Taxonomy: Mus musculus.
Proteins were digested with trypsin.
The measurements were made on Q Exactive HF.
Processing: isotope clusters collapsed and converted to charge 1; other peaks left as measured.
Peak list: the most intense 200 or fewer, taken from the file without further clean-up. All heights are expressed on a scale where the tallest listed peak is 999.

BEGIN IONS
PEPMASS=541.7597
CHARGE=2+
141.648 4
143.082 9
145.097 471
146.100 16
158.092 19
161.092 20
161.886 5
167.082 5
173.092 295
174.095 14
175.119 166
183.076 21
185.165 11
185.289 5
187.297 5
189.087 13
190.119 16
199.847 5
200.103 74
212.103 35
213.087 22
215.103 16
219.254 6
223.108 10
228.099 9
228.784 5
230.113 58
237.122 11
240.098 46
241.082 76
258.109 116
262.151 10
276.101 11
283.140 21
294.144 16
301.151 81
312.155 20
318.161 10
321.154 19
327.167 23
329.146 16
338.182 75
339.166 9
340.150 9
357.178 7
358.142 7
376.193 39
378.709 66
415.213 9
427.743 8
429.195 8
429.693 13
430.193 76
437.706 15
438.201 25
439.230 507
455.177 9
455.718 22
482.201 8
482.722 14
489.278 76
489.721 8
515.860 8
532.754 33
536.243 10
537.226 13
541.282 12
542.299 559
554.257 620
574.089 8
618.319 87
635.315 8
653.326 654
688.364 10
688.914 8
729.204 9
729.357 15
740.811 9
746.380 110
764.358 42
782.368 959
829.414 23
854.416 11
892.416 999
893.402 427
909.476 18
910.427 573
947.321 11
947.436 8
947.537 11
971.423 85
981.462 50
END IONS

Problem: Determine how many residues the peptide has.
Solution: It has 9 residues.

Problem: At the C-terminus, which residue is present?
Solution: Residue: arginine (R).

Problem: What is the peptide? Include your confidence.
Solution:
  TAQEVDTYR 99%

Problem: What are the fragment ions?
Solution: 175.12 y(1)+ +R | 338.18 y(2)+ +Y | 439.23 y(3)+ +T | 554.26 y(4)+ +D | 653.33 y(5)+ +V | 327.17 y(5)++ | 782.37 y(6)+ +E | 910.43 y(7)+ +Q | 455.72 y(7)++ | 981.46 y(8)+ +A | 173.09 b(2)+ +TA | 301.15 b(3)+ +Q | 430.19 b(4)+ +E | 158.09 y(1)-NH3+ | 321.15 y(2)-NH3+ | 536.24 y(4)-H2O+ | 537.23 y(4)-NH3+ | 635.32 y(5)-H2O+ | 318.16 y(5)-H2O++ | 764.36 y(6)-H2O+ | 892.42 y(7)-H2O+ | 893.40 y(7)-NH3+ | 482.72 y(8)-NH3++ | 283.14 b(3)-H2O+ | 145.10 a(2)+ | 532.75 parent-H2O++ | 200.10 int AQ | 215.10 int VD | 230.11 int QE-CO | 240.10 int QE-H2O | 258.11 int QE | 329.15 int AQE | 339.17 int QEV-H2O | 357.18 int QEV | 146.10 a(2)+ isotope | 174.10 b(2)+ isotope

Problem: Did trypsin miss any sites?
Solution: No, none.

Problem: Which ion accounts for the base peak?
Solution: The identity of the m/z 892.416 peak is y(7)-H2O+: the last 7 residues (QEVDTYR), charge 1+ after loss of water.

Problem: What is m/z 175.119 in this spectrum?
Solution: m/z 175.119 corresponds to y(1)+, i.e. the last residue (R), charge 1+.

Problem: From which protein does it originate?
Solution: Probable ATP-dependent RNA helicase DDX5 (Ddx5, Q61656), residues 69 to 77 (not unique: other genes encoding it, 1).